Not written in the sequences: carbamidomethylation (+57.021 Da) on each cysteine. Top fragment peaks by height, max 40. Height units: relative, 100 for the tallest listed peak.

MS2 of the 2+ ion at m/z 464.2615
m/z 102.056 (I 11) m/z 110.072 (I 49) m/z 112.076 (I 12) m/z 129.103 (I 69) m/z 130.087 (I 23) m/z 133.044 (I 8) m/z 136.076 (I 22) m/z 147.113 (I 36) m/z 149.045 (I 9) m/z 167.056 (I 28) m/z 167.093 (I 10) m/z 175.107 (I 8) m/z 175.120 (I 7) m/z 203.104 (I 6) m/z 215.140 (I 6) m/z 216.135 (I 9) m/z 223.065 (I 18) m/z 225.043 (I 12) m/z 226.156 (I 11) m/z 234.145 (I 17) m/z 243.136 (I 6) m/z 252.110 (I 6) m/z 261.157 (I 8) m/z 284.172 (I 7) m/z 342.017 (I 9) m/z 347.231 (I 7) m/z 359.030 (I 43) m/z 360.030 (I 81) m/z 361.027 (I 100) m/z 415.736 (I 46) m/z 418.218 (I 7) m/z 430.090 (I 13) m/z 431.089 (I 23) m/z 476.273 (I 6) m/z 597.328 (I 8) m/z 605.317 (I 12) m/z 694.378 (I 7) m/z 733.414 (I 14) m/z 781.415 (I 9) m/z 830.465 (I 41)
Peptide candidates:
1) KEPEPISK, 90%
Mods: none; Share of listed intensity explained: 23%; Bonds covered: 3 of 7; Protein: Protein SGT1 (PAL_GLEAN10020505, L5KDB6); Location: 434-441; Protein's organism: Pteropus alecto; Residues whose order the peaks leave open: K1-P5
Fragment ions: 147.11 = y1, 234.15 = y2, 347.23 = y3, 694.38 = b6, 781.42 = b7, 129.10 = y1-18, 130.09 = y1-17, 216.14 = y2-18, 102.06 = Imm-E

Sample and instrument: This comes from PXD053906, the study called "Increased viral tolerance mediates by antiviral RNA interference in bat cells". Sample: Pteropus alecto. PaKi cells infected with SINV-GFP (MOI 0.5, 24 h); lysates immunoprecipitated with J2 anti-dsRNA or IgG on Protein A/G beads, eluted in SDS buffer; nanoLC-MS/MS on Easy-nLC 1000 with Q Exactive; label-free intensity quantification. Sample conditions: strain: PaKi (bat kidney cell line); material: cell lysate immunoprecipitate; treatment: Sindbis virus (SINV-GFP) infection; dose: MOI 0.5; time: 24 h post infection; extract: J2 anti-dsRNA antibody pull-down. Protease for the digest: trypsin. The peptide ions were fragmented by HCD; the mass spectrometer was Q Exactive HF.